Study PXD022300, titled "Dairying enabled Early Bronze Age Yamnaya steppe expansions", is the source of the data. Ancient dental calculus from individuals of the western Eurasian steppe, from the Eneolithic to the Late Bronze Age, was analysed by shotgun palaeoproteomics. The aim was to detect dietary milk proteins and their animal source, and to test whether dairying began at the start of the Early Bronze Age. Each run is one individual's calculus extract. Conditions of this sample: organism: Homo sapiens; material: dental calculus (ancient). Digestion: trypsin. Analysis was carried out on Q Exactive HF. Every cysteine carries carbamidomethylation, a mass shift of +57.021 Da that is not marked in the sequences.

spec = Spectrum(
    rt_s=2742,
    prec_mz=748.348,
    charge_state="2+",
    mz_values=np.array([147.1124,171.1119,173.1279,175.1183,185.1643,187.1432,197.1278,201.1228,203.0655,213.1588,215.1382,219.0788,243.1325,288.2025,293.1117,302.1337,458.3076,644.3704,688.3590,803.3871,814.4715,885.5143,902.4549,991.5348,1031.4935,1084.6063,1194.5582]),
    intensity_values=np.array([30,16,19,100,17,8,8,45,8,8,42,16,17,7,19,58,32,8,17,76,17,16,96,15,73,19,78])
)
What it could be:
1. SDVYEVDDDGLLR (99%)
Modifications: none
Intensity explained: 67%
Backbone bonds with an ion: 9 of 12
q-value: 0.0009
Identified fragments: int GL 171.1119; y(1) 175.1183; b(2) 203.0655; y(2) 288.2025; int YE 293.1117; b(3) 302.1337; y(4) 458.3076; y(6) 688.3590; y(7) 803.3871; y(8) 902.4549; y(9) 1031.4935; y(10) 1194.5582